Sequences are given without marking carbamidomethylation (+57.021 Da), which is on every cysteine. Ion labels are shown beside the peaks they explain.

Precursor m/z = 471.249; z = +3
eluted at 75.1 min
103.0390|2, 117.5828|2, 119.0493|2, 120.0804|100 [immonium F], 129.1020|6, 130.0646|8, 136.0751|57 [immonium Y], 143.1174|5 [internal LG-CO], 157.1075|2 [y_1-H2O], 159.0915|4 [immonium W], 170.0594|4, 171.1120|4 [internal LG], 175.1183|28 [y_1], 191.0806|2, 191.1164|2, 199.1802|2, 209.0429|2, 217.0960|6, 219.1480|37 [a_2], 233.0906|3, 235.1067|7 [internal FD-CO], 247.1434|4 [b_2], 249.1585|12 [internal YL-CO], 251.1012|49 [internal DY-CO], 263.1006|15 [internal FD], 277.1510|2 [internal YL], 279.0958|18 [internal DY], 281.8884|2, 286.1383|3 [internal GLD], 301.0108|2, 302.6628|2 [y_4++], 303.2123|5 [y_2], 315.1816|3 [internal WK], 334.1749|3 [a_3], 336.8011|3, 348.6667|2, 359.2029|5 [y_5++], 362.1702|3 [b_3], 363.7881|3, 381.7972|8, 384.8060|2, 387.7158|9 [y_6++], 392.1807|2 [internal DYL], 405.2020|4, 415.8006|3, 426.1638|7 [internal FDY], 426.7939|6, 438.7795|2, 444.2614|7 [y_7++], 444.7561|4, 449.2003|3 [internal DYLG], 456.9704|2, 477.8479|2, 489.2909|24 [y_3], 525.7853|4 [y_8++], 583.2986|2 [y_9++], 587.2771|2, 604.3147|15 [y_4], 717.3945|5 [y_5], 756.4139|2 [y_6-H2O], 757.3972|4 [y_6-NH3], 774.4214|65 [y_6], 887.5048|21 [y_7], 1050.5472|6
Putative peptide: VFDYLGLDWKR
Reliability: 0.99
Other contenders: none close
Modifications: none
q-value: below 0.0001
Source protein: GDP-mannose 4,6-dehydratase (MUR, A0A0K2GG12)
Location: 267-277
Precursor neutral mass: 1410.725 Da
Order not shown by the fragments: V1-F2

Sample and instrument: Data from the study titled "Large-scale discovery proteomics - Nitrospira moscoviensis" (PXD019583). The specimen is from Nitrospira moscoviensis. The sample: run type: fraction series; strain: M-1; genome: NZ_CP011801.1; material: cells; medium: NOB mineral salts medium with nitrite; setting: membrane bioreactor, steady state; extract: soluble protein fraction, high pH reversed-phase fractionated; fraction: high pH fraction 8. The protein sample was treated with trypsin for digestion. Acquisition was done on Q Exactive.